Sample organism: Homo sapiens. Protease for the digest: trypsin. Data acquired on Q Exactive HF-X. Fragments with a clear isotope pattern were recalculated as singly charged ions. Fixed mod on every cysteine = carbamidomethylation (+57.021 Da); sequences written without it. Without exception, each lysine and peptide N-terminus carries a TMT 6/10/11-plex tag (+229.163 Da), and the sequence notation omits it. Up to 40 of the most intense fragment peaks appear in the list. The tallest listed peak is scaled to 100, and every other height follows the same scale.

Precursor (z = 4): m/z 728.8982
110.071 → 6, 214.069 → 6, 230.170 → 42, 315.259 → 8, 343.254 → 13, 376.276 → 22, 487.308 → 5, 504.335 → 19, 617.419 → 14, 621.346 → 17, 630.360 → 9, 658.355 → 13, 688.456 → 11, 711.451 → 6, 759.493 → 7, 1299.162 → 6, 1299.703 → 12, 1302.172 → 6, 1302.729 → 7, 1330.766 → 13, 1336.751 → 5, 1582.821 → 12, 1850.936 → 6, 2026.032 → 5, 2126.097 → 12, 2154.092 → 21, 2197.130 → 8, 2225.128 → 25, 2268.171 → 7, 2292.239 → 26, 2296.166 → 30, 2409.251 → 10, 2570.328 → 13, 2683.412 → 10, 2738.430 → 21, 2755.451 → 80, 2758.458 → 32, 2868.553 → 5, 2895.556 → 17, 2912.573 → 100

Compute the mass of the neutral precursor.
2911.564 Da, from (m/z − 1.00728) × 4.

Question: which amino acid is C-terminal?
Lysine, i.e. K.

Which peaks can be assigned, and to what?
376.28 y1 +K, 504.34 y2 +Q, 617.42 y3 +L, 688.46 y4 +A, 759.49 y5 +A, 1330.77 y10, 2292.24 y16, 2570.33 y18 +YD, 343.25 b1 +I, 621.35 b3 +YD, 1336.75 b7, 1582.82 b9 +MD, 2026.03 b13, 2154.09 b14 +Q, 2225.13 b15 +A, 2296.17 b16 +A, 2409.25 b17 +L, 487.31 y2-17, 1850.94 b11-17, 315.26 a1, 2126.10 a14, 2197.13 a15, 2268.17 a16, 2912.57 parent, 230.17 tag ion

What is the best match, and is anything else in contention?
1) IYDTQKEMDREASQAALQK | high

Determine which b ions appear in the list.
b1, b3, b7, b9, b13, b14, b15, b16 and b17.

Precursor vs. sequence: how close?
The error is -1.5 ppm relative to the theoretical m/z of 728.8993.

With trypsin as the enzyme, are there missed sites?
2 skipped, after K6 and R10.